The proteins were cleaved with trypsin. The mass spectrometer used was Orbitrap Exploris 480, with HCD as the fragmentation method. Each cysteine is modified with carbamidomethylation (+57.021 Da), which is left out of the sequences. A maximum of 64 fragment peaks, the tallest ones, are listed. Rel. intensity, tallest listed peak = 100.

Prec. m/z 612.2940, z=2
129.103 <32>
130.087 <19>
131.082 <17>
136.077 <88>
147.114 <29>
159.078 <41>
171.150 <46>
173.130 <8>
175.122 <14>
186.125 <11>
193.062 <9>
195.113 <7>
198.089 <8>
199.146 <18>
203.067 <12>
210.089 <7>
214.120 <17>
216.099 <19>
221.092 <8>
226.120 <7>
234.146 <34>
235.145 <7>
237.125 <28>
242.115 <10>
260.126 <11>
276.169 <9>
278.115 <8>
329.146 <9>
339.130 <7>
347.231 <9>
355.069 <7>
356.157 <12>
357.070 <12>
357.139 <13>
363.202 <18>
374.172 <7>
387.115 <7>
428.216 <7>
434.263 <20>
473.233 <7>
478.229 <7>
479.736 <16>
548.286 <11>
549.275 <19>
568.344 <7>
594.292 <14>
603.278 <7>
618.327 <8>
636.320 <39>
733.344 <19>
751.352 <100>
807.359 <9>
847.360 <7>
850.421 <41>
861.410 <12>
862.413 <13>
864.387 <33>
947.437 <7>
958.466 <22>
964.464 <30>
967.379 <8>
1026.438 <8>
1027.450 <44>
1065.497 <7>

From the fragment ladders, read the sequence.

A neutral mass of 1222.573 Da follows from the precursor at m/z 612.2940 with charge 2+.

For the y series, read from the C-terminus and start from water plus a proton (19.018):
y1 147.114: +128.096 = K
y2 234.146: +87.032 = S
y3 347.231: +113.085 = L/I
y4 434.263: +87.032 = S
y6 636.320: +202.057 = a mass that would fit D + S
y7 751.352: +115.032 = D
y8 850.421: +99.069 = V
y9 964.464: +114.043 = N
Gap from the last y ion to MH+: 259.12 = a mass that would fit C(+57.02) + V, or K + M, or M + Q

b-ion ladder, read starting at the N-terminus, from a single proton (1.007):
b2 159.078: +158.071 = a mass that would fit A + S, or G + T
b3 260.126: +101.048 = T
b4 374.172: +114.046 = N
b5 473.233: +99.061 = V

These singly charged ions give only part of the sequence: <158.071>TNVD<202.057>SLSK. Leu and Ile weigh the same, so both are written L.

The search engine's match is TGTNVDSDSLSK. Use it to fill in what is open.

TG weighs 158.069, for the gap of 158.071.
SD weighs 202.059, for the gap of 202.057.
Peptide mass: 1222.568 Da (calculated).

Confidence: 99%
What each peak is: 147.114 = y(1)+ | 234.146 = y(2)+ | 347.231 = y(3)+ | 434.263 = y(4)+ | 636.320 = y(6)+ | 751.352 = y(7)+ | 850.421 = y(8)+ | 964.464 = y(9)+ | 159.078 = b(2)+ | 260.126 = b(3)+ | 374.172 = b(4)+ | 473.233 = b(5)+ | 129.103 = y(1)-H2O+ | 130.087 = y(1)-NH3+ | 733.344 = y(7)-H2O+ | 947.437 = y(9)-NH3+ | 242.115 = b(3)-H2O+ | 356.157 = b(4)-H2O+ | 357.139 = b(4)-NH3+ | 131.082 = a(2)+ | 186.125 = internal-NV-CO | 198.089 = internal-TN-H2O | 203.067 = internal-DS | 214.120 = internal-NV | 216.099 = internal-TN | 329.146 = internal-NVD